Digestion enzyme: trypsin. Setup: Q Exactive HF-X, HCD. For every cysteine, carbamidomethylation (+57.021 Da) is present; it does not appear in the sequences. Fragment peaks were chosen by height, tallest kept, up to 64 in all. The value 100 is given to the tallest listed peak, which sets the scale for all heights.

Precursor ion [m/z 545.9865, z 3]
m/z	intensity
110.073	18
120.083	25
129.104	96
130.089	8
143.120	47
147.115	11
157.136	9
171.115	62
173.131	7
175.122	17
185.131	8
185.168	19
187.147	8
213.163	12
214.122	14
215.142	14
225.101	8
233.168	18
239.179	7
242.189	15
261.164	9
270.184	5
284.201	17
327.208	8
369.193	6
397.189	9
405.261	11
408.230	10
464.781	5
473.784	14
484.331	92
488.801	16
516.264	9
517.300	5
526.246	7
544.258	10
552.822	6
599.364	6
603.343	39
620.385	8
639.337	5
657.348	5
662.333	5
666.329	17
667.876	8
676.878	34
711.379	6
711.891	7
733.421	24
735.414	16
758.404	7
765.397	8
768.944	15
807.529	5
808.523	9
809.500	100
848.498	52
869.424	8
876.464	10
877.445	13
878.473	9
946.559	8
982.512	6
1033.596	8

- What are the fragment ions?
  - y(1), 175.122
- y(4), 484.331
- y(5), 599.364
- y(7), 809.500
- y(8), 946.559
- y(8)^2, 473.784
- y(9), 1033.596
- y(9)^2, 517.300
- y(10)^2, 552.822
- y(11)^2, 603.343
- y(12)^2, 676.878
- y(13)^2, 733.421
- y(14)^2, 768.944
- b(2), 171.115
- b(3), 284.201
- y(8)-H2O^2, 464.781
- y(12)-H2O^2, 667.876
- a(2), 143.120
- int AL-CO, 157.136
- int AL, 185.131
- int IV-CO, 185.168
- int IV, 213.163
- int SH, 225.101
- int LF-CO, 233.168
- int LF, 261.164
- int TASH, 397.189
- H immonium, 110.073
- F immonium, 120.083

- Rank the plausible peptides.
  VALFTASHPIDPIVR 99%

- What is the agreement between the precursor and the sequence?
  Referenced to the computed m/z of 545.9788, the error is +14.2 ppm.